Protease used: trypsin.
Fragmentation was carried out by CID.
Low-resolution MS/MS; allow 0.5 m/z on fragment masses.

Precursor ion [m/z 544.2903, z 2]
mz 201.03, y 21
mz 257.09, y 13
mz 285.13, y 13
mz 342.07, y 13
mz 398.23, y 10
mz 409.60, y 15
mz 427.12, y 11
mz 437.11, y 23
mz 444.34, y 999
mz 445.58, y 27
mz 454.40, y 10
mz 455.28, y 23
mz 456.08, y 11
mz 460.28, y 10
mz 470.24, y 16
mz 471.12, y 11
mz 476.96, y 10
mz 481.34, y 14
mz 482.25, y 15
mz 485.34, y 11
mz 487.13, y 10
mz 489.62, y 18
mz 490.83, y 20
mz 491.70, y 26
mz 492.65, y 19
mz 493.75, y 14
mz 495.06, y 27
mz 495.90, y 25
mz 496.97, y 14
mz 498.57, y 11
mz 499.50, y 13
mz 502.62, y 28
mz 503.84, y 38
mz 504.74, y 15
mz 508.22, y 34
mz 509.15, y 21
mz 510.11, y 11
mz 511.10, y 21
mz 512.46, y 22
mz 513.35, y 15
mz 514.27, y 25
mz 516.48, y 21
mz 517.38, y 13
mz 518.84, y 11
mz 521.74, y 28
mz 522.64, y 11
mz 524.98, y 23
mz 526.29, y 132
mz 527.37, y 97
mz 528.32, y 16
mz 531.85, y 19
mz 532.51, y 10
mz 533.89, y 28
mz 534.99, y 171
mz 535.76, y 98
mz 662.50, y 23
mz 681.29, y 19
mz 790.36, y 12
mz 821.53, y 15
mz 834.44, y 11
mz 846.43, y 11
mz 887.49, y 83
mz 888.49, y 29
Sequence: VTPGAASAAAGSK
Estimated probability: 70%
Also possible: VTPGASSAAAGAK, 25%
Another sequence also explains some of the peaks.
Precursor neutral mass: 1086.566 Da
Fragment assignments for the first candidate: 201.03: b2 | 444.34: y11^2 | 534.99: precursor-H2O^2 | 662.50: y8 | 887.49: y11 | 888.49: y11 iso1